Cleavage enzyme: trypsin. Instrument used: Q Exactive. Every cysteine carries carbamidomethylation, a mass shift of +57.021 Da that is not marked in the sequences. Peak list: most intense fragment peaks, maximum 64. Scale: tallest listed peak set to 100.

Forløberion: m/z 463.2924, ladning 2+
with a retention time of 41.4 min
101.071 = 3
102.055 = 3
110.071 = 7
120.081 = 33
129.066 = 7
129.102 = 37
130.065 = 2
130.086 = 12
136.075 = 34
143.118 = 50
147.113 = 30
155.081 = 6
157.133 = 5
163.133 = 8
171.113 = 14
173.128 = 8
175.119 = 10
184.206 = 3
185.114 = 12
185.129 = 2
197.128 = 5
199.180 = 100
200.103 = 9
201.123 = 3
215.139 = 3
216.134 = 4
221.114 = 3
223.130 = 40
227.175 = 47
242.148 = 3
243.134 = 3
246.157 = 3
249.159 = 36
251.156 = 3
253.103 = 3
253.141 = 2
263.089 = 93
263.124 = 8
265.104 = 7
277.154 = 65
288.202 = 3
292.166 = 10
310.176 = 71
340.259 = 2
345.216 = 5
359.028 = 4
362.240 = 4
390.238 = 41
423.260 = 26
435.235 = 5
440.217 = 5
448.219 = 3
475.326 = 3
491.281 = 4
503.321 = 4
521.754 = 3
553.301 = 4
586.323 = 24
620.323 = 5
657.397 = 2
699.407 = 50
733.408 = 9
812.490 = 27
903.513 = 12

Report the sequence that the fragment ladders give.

With m/z 463.2924 and charge 2+, the precursor has a neutral mass of 924.570 Da.

y fragments, read from the C-terminus, starting with one water and one proton (19.018):
y1 147.113: +128.095 = K
y2 310.176: +163.063 = Y
y3 423.260: +113.084 = L/I
y4 586.323: +163.063 = Y
y5 699.407: +113.084 = L/I
y6 812.490: +113.083 = L/I
The whole peptide (MH+) lies 113.09 above the last y ion, matching L/I

The b ions, taken from the N-terminus, build up from a proton (1.007):
b2 227.175: +226.168 = a mass that would fit L/I + L/I
b3 340.259: +113.084 = L/I
b4 503.321: +163.062 = Y
Subtract the last b ion from the whole peptide (MH+, less water): 404.25 = a gap that this step does not resolve

ILLYIYK, calculated mass 924.568 Da, is the peptide that was matched. Telling L from I takes more than these masses.

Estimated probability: 0.99
Fragment ions:
  129.10 y1-H2O
  130.09 y1-NH3
  136.08 Y immonium
  147.11 y1
  199.18 a2
  227.18 b2
  249.16 internal LY-CO
  277.15 internal LY
  292.17 y2-H2O
  310.18 y2
  340.26 b3
  390.24 internal LLY
  423.26 y3
  440.22 internal YIY
  475.33 a4
  503.32 b4
  553.30 internal LYIY
  586.32 y4
  699.41 y5
  812.49 y6